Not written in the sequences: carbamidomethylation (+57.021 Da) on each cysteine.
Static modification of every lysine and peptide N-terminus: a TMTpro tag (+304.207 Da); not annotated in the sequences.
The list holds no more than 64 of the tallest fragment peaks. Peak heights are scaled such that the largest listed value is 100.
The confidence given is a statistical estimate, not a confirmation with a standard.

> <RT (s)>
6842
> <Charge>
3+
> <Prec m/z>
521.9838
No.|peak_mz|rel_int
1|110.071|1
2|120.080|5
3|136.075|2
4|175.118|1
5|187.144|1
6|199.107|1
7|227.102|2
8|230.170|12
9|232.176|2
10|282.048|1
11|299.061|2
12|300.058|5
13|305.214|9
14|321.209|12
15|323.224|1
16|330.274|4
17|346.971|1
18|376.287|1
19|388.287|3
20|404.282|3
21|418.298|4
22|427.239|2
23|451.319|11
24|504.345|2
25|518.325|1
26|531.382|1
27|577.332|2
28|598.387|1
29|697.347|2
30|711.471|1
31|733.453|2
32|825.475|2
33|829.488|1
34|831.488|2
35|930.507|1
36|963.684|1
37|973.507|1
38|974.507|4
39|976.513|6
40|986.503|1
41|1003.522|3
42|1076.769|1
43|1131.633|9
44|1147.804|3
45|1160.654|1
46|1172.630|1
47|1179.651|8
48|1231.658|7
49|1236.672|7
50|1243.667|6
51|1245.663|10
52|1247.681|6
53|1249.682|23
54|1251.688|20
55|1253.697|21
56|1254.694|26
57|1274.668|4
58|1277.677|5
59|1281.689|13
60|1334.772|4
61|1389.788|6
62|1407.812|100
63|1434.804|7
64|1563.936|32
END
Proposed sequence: VNLAELFK and a sodium ion in place of a proton (+21.982 Da), position not fixed by the fragments
Conf.: about even, 40%
Other contenders: none close
Observed mass: 1562.930 Da
Explained peaks: y1 451.319, y2 598.387, y3 711.471, y7 1160.654, b1 404.282, b2 518.325, a1 376.287, precursor 1563.936, Imm-F 120.080, intact tag 305.214

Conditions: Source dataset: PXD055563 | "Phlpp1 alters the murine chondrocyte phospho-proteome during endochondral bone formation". Species sampled: Mus musculus. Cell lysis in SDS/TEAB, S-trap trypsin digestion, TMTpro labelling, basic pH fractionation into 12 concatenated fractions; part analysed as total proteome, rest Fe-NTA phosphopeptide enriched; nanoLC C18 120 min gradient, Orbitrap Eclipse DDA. Experimental condition: material: chondrocytes; extract: total protein (unenriched); fraction: 11. The sample was digested using trypsin.